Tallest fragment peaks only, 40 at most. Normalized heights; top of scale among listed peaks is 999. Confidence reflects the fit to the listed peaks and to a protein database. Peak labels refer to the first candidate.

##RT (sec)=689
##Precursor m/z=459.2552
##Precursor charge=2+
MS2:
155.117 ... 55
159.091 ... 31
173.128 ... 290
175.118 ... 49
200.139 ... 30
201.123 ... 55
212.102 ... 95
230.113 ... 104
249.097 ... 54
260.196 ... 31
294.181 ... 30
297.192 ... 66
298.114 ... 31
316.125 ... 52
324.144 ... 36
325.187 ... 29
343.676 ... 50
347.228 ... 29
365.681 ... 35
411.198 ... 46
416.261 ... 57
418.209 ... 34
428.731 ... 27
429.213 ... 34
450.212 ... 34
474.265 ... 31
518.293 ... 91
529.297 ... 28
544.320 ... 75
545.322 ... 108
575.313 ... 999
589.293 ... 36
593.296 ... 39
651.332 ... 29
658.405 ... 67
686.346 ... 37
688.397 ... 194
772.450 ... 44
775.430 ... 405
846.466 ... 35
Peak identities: 575.31 is y(6), 775.43 is y(8), 173.13 is internal SI-CO, 688.40 is y(7), 230.11 is b(3), 212.10 is b(3)-H2O, 518.29 is y(5), 201.12 is internal SI, 316.13 is internal GGNS, 846.47 is y(9), 260.20 is y(2), 347.23 is y(3), 325.19 is b(4)-H2O
Top hit: AASIGGNSIK
Certainty: 99%
Molecular formula: C38H68N12O14 | Theoretical neutral mass: 916.4978 Da | Explained intensity: 67% | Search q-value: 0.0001 | Source protein: Fumarate reductase 2 (OSM1, P21375) | Order not fixed by the main ion series: G6-N7, I9-K10

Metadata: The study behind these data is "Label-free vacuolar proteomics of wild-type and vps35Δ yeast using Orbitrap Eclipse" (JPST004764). Sample organism: Saccharomyces cerevisiae. Sample conditions: strain: BY4741; material: isolated vacuoles; genotype: vps35 deletion; time: stationary phase. Digestion enzyme: trypsin. MS instrument: Orbitrap Eclipse | fragmentation: HCD.